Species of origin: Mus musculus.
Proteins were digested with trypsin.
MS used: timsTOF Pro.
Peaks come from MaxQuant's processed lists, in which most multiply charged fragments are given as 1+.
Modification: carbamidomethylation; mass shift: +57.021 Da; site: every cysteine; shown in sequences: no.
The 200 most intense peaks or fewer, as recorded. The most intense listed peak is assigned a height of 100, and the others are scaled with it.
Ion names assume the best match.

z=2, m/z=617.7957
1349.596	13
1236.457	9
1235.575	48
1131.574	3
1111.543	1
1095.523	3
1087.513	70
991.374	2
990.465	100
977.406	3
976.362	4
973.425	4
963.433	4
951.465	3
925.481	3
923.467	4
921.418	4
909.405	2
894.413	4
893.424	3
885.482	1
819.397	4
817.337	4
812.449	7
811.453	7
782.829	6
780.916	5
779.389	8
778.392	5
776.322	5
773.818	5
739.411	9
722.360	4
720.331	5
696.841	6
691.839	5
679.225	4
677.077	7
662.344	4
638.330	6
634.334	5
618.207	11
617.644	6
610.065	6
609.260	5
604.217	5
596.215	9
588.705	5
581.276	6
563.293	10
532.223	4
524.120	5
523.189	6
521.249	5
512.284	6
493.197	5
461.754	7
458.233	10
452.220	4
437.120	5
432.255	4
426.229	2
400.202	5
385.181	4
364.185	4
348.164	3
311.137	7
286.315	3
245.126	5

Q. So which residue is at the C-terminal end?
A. Residue: arginine (R).

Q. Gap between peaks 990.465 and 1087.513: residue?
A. The step is 97.048; proline (P) has residue mass 97.053 and matches it.

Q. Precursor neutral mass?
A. By the relation M = (m/z − 1.00728) × 2, M is 1233.577 Da.

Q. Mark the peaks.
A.
y5: 563.293
y6: 634.334
y8: 778.392
y9: 893.424
y10: 990.465
y11: 1087.513
b2: 245.126
y10-NH3: 973.425

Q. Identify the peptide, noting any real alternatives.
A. FPPDGSAPYGAR
Probability: 0.99

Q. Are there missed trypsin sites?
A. None present.